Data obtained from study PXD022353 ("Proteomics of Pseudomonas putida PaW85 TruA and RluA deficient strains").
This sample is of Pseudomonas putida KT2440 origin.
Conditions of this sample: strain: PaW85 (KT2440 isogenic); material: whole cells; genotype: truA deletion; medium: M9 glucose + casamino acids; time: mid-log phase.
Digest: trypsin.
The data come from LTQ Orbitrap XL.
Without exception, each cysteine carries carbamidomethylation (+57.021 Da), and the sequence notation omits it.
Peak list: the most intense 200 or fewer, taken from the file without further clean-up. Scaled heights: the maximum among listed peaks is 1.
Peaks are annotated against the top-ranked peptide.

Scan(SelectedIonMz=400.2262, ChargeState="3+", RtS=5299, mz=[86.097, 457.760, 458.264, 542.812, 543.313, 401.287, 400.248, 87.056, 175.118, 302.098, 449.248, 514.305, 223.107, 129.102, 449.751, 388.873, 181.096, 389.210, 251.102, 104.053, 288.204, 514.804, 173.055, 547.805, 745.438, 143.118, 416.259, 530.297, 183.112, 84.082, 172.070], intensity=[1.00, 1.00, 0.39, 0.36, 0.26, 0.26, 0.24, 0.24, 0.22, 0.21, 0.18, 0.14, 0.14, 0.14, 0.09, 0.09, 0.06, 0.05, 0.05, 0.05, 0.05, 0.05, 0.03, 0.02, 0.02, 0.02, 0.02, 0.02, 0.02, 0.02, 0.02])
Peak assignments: 86.097 imm L/I, 87.056 a1, 172.070 b2, 175.118 y1, 288.204 y2, 416.259 y3, 449.248 y7-NH3++, 449.751 y7-NH3++ 13C, 457.760 y7++, 458.264 y7++ 13C, 514.305 y8++, 514.804 y8++ 13C, 530.297 y4, 542.812 y9++, 543.313 y9++ 13C
Peptide matches: {"NGLDRLNQIR": "99%"}
Elemental formula: C49H87N19O16
Intensity explained: 74%
Bond coverage: 7 of 9
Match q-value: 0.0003
From protein: Glycosyl transferase (PP_1786, Q88LZ0)
Location: 534-543
Observed mass: 1197.657 Da